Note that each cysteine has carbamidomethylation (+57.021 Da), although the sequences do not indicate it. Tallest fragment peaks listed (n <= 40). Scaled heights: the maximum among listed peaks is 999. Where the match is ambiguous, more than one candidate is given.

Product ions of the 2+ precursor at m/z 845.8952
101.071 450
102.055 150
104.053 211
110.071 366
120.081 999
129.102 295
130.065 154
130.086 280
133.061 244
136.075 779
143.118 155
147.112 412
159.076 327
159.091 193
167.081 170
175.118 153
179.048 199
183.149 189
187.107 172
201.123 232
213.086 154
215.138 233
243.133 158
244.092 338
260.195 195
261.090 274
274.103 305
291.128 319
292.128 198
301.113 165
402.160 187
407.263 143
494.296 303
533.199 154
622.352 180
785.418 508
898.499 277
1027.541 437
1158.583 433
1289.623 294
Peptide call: TGDQMMEIYQSFIK
Certainty: high
Alternative assignments: n/a
Elemental formula: C74H115N17O24S2 | Theoretical neutral mass: 1689.7742 Da | Error: +1.0 ppm | Intensity explained: 76% | Bonds covered: 12 of 13 | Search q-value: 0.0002 | Precursor neutral mass: 1689.776 Da | Order taken from the database: T1-G2
Peak labels: 147.112 y1; 260.195 y2; 407.263 y3; 494.296 y4; 622.352 y5; 785.418 y6; 898.499 y7; 1027.541 y8; 1158.583 y9; 1289.623 y10; 159.076 b2; 274.103 b3; 402.160 b4; 533.199 b5; 129.102 y1-H2O; 130.086 y1-NH3; 215.138 int EI-CO; 243.133 int EI; 244.092 int DQ; 261.090 int ME; 292.128 int YQ; 301.113 int GDQ; 101.071 Imm-Q; 102.055 Imm-E; 104.053 Imm-M; 120.081 Imm-F; 136.075 Imm-Y

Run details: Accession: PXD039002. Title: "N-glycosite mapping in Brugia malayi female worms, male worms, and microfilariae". The sample was prepared from Brugia malayi. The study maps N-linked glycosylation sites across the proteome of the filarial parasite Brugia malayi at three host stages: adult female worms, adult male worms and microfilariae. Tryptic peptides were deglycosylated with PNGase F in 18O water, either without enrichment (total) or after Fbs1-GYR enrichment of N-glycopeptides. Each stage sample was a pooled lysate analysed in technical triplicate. Experimental condition: material: microfilariae; time: microfilariae; treatment: PNGase F deglycosylation in 18O water; extract: total tryptic peptides (no enrichment). Proteolysis: trypsin. Instrument: Q Exactive; fragmentation: HCD.